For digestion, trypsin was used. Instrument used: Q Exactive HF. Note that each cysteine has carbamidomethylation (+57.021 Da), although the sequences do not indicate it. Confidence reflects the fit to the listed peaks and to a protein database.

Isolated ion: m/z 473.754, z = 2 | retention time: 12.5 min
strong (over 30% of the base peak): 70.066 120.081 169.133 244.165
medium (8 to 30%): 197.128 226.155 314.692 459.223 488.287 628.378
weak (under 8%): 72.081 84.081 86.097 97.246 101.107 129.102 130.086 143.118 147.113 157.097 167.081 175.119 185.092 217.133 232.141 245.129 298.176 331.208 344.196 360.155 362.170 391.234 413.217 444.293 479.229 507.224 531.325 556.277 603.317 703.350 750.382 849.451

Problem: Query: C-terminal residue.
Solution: It is lysine (K).

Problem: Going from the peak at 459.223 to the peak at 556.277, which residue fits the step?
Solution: Gap of 97.054 observed, consistent with residue mass 97.053 for proline (P).

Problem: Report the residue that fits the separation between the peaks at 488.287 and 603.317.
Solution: The step is 115.030; aspartate (D) has residue mass 115.027 and matches it.

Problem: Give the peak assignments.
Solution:
- 147.113: y1
- 244.165: y2
- 391.234: y3
- 488.287: y4
- 603.317: y5
- 750.382: y6
- 849.451: y7
- 197.128: b2
- 344.196: b3
- 459.223: b4
- 556.277: b5
- 703.350: b6
- 129.102: y1-H2O
- 130.086: y1-NH3
- 226.155: y2-H2O
- 169.133: a2
- 217.133: int PF-CO
- 245.129: int PF
- 360.155: int FDP
- 362.170: int VFD
- 507.224: int FDPF
- 70.066: P immonium
- 72.081: V immonium
- 84.081: K-NH3 immonium
- 101.107: K immonium
- 120.081: F immonium

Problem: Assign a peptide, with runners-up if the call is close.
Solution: PVFDPFPK [very high, 99%]

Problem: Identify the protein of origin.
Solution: Endocuticle structural glycoprotein Abd-1 (Abd-1, A0A222NTA5, Locusta migratoria), residues 23 to 30.

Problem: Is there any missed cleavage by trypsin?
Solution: It has none.